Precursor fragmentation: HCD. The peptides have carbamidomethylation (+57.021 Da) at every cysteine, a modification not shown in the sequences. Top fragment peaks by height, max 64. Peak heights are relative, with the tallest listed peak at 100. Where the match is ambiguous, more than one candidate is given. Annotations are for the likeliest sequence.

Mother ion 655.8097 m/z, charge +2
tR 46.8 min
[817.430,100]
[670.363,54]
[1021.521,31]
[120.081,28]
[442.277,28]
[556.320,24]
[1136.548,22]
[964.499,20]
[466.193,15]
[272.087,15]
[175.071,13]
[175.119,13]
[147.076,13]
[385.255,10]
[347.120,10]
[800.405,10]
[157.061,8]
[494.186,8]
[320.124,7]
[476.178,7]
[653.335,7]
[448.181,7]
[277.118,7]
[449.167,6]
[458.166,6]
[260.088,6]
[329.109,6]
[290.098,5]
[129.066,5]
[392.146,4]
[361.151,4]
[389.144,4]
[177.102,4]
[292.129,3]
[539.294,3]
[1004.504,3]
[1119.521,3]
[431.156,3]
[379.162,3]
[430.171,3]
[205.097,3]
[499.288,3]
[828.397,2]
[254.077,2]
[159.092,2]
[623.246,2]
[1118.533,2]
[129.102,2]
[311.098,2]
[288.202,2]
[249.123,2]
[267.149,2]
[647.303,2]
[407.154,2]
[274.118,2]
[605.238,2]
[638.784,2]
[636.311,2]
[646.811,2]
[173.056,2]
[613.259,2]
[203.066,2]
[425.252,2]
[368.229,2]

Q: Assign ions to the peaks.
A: y1 +R 175.119, y2 +L 288.202, y3 +P 385.255, y4 +G 442.277, y5 +N 556.320, y6 +N 670.363, y7 +F 817.430, y8 +F 964.499, y9 +G 1021.521, y10 +D 1136.548, b2 +SS 175.071, b3 +D 290.098, b4 +G 347.120, b5 +F 494.186, y3-NH3 368.229, y4-NH3 425.252, y5-NH3 539.294, y6-NH3 653.335, y7-NH3 800.405, y10-H2O 1118.533, y10-NH3 1119.521, b2-H2O 157.061, b3-H2O 272.087, b4-H2O 329.109, b5-H2O 476.178, b6-H2O 623.246, a2 147.076, a5 466.193, p-NH3 2+ 647.303, int. DG 173.056, int. GF-CO 177.102, int. SD 203.066, int. GF 205.097, int. SDG 260.088, int. DGF 320.124, int. SDGF 407.154, Imm-F 120.081

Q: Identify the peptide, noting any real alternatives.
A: SSDGFFNNGPLR
Est. probability: 0.99
Other contenders: nothing close

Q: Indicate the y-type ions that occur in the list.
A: y1, y2, y3, y4, y5, y6, y7, y8, y9 and y10.

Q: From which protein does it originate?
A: Vasculin-like protein 1 (GPBP1L1, Q9HC44), residues 49 to 60.

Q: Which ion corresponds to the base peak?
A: Assignment for m/z 817.430: y7, i.e. the last 7 residues (FNNGPLR), charge 1+.

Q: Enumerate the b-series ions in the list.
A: b2, b3, b4 and b5.